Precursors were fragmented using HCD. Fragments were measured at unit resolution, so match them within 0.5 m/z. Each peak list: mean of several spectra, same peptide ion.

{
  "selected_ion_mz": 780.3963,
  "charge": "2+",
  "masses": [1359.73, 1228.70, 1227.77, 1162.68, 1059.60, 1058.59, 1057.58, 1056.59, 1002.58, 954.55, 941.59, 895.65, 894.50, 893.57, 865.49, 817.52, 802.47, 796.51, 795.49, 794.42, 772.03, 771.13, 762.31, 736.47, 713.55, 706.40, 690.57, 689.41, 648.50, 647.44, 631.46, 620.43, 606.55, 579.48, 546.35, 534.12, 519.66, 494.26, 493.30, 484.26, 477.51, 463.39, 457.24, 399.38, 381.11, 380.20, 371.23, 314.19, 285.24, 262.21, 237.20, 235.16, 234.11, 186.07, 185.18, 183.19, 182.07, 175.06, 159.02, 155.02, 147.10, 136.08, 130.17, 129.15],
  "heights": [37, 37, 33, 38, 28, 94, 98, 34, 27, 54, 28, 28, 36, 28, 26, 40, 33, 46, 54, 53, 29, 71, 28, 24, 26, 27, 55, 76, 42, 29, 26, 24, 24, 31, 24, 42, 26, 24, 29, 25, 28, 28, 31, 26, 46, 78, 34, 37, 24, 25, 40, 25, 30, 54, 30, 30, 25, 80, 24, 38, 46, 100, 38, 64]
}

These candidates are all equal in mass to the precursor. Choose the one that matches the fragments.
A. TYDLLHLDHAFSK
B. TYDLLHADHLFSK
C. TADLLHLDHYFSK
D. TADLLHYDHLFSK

B (TYDLLHADHLFSK). A count of matched b and y ions gives 11 for A, 13 for B, 4 for C and 6 for D.

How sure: 99%
Matched peaks:
* 129.15 = y1-H2O
* 136.08 = immonium Y
* 147.10 = y1
* 234.11 = y2
* 237.20 = a2
* 380.20 = b3
* 493.30 = b4
* 606.55 = b5
* 631.46 = y5
* 648.50 = y11^2
* 771.13 = precursor-H2O^2
* 817.52 = y7
* 954.55 = y8